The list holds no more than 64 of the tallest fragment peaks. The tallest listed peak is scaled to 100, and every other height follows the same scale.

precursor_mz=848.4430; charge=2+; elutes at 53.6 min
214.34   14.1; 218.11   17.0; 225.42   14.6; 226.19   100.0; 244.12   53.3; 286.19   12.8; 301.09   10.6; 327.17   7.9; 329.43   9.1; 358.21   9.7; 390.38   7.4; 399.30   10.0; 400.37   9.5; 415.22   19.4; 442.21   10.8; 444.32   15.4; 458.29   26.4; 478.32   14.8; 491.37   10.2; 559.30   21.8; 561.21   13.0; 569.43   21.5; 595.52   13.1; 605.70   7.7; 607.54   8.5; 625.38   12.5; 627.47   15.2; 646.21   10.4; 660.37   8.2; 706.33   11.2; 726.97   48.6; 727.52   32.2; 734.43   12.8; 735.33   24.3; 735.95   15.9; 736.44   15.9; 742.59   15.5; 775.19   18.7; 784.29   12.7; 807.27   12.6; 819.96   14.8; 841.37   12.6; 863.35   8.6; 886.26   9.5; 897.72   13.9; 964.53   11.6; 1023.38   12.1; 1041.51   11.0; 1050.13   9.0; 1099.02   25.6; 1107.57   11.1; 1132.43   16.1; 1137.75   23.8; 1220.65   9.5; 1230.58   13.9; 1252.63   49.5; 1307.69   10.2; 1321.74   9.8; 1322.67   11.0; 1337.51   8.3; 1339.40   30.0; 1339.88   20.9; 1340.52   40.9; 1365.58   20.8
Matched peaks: 218.11 -> y2 +AK, 478.32 -> y4 +FI, 607.54 -> y5 +E, 735.33 -> y6 +K, 1137.75 -> y10, 569.43 -> y10^2+, 1252.63 -> y11 +D, 1339.88 -> y12 +S, 726.97 -> y13^2+ +L, 819.96 -> y15^2+ +SV, 244.12 -> b3 +GSV, 444.32 -> b5 +LS, 559.30 -> b6 +D, 646.21 -> b7 +S, 1365.58 -> b13, 1321.74 -> y12-H2O, 1322.67 -> y12-NH3, 226.19 -> b3-H2O
Peptide call: GSVLSDSSLDKEFIAK 99%
Modified residues: none | Precursor error: -0.7 ppm | Intensity explained: 43% | Bond coverage: 11 of 15 | Termini: one end was not made by the enzyme

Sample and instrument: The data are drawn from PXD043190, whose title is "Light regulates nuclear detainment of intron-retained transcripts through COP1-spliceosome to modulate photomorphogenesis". The sample derives from Arabidopsis thaliana. Recorded for this sample: genotype: DCS6 overexpression (YFP tag); treatment: immunoprecipitation bait DCS6 (YFP tag). The proteins underwent trypsin digestion. Peptides were fragmented with HCD and the spectra were recorded on Orbitrap Fusion. Fragments were measured at unit resolution, so match them within 0.5 m/z.